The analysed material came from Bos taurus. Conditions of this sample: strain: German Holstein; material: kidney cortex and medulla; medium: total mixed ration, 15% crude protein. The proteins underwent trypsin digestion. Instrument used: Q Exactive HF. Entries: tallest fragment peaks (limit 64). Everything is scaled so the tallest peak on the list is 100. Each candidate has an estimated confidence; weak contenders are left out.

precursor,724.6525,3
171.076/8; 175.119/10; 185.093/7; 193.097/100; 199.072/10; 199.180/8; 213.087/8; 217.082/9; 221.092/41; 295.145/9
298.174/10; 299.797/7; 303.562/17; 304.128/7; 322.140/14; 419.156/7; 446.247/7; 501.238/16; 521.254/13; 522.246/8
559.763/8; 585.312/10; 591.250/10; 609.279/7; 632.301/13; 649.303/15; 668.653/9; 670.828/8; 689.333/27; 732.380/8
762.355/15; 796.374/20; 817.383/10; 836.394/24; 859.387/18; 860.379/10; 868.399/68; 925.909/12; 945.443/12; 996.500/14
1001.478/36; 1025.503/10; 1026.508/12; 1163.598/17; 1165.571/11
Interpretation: GYTDPDTGHTMSLFQAM[Oxidation]QR (prob. 0.99)
Chemical formula: C91H138N26O32S2
Theoretical neutral mass: 2170.9412 Da
Mass error: -2.5 ppm
Bond coverage: 9 of 18
Protein's organism: Bos taurus
Measured neutral mass: 2170.936 Da
Order not shown by the fragments: G1-Y2, P5-D6, T7-M11, S12-L13, A16-Q18
Fragment ions:
175.12  y1
185.09  int. DP-CO
193.10  a2
199.07  int. TD-H2O
213.09  int. DP
217.08  int. TD
221.09  b2
304.13  b3-H2O
322.14  b3
419.16  b4-H2O
521.25  y4
585.31  y5-CH4SO
649.30  y5
732.38  y6-CH4SO
762.36  y13^2
796.37  y6
836.39  y15-CH4SO^2
859.39  y15-H2O^2
868.40  y15^2
925.91  y16^2
996.50  y8